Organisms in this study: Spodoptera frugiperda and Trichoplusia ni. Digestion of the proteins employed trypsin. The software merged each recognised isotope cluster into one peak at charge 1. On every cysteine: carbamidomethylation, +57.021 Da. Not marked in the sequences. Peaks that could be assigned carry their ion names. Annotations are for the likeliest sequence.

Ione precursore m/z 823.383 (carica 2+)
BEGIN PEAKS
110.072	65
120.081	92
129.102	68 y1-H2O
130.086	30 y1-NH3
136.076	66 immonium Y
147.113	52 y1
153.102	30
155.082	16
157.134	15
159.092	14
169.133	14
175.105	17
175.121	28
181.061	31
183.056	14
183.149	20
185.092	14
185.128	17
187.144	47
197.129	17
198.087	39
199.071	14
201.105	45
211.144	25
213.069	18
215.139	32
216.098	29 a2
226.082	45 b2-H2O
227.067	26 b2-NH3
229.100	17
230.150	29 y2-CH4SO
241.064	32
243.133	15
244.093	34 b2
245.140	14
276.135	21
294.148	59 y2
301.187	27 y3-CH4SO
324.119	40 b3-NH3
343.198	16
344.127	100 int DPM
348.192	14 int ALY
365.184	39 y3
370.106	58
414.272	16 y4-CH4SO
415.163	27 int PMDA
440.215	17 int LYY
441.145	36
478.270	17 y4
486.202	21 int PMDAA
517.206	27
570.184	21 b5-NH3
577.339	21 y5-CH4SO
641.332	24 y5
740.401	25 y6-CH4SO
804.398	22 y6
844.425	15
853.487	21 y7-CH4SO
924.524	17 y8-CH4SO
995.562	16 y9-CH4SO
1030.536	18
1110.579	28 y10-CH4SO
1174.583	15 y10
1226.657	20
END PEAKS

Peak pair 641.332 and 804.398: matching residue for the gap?
The step is 163.066; tyrosine (Y) has residue mass 163.063 and matches it.

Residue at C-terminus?
Lysine, symbol K.

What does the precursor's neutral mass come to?
Applying (m/z − 1.00728) × 2 yields 1644.751 Da.

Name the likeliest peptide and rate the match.
QDPMDAALYYLAM[Oxidation]K (confidence 0.99)

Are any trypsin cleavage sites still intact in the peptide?
No site was missed.

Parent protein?
DmX-like protein 2 isoform X1 (LOC118274276, A0A9R0EAA2, Spodoptera frugiperda), residues 1793 to 1806 (not unique: other genes encoding it, 3).